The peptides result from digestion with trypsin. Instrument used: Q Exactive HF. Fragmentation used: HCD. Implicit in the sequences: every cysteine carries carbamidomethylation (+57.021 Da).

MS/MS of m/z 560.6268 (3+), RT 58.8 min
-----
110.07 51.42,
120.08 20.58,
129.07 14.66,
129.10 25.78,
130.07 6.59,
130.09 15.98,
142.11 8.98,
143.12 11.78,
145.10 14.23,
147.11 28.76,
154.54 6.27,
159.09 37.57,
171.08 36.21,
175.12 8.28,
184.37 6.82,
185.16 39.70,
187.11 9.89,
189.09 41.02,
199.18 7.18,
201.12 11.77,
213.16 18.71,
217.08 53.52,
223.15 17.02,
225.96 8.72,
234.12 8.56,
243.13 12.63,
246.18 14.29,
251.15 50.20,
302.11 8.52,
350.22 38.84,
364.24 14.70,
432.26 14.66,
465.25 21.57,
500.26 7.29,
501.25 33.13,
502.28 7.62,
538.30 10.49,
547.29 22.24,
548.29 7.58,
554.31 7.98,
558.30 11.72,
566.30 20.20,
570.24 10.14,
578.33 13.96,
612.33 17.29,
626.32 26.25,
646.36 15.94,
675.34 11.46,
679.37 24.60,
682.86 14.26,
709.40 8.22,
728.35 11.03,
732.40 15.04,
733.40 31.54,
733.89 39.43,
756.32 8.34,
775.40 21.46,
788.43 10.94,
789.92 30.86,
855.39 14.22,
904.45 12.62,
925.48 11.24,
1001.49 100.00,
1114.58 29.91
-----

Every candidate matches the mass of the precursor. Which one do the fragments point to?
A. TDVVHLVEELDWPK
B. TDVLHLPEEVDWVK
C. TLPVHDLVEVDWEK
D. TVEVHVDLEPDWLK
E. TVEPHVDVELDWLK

Select B (TDVLHLPEEVDWVK). b and y ions that find a matching peak: 5 for A, 17 for B, 3 for C, 6 for D and 3 for E.

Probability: 99%
Fragment ions: 147.11: y1 | 246.18: y2 | 432.26: y3 | 547.29: y4 | 646.36: y5 | 775.40: y6 | 904.45: y7 | 1001.49: y8 | 501.25: y8^2+ | 1114.58: y9 | 626.32: y10^2+ | 682.86: y11^2+ | 732.40: y12^2+ | 789.92: y13^2+ | 217.08: b2 | 566.30: b5 | 679.37: b6 | 129.10: y1-H2O | 130.09: y1-NH3 | 548.29: b5-H2O | 558.30: b10-H2O^2+ | 189.09: a2 | 538.30: a5 | 185.16: VL-CO internal | 213.16: VL internal | 223.15: LH-CO internal | 251.15: LH internal | 350.22: VLH internal | 364.24: LHL internal | 465.25: DVLH internal | 570.24: PEEVD internal | 756.32: PEEVDW internal | 110.07: H immonium | 159.09: W immonium